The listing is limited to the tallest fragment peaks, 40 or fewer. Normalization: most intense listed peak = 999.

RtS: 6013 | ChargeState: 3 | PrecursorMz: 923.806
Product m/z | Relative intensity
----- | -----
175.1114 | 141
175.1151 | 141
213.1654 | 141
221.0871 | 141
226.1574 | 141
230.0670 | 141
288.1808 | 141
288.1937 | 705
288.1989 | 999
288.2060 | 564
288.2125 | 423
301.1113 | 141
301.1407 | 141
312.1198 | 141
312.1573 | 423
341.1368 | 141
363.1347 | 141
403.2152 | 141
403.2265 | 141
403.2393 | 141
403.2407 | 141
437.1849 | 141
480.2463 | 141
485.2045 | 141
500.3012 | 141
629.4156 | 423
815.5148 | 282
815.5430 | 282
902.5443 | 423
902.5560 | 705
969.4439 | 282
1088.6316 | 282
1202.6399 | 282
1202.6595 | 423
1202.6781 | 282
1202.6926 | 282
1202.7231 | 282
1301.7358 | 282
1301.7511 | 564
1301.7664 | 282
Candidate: GYAGDM(ox)TSAVALDTVVNDASSVLIDIR
Match probability: 0.55
Alternatives: none in contention
Observed mass: 2768.396 Da
Identified fragments: [(288.2060, "y2"), (629.4156, "y5"), (902.5443, "y8"), (815.5148, "y7"), (1202.6399, "y11"), (1301.7358, "y12"), (403.2265, "y3")]

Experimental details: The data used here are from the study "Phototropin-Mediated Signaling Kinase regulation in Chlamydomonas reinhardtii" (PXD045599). The sample under study is from Chlamydomonas reinhardtii. Phosphoproteomics of Chlamydomonas reinhardtii wild type and phototropin mutant cells to find kinases in the phototropin signaling pathway. Cells were dark acclimated and then exposed to blue light. The sample was digested using trypsin. Instrument used: TripleTOF 5600.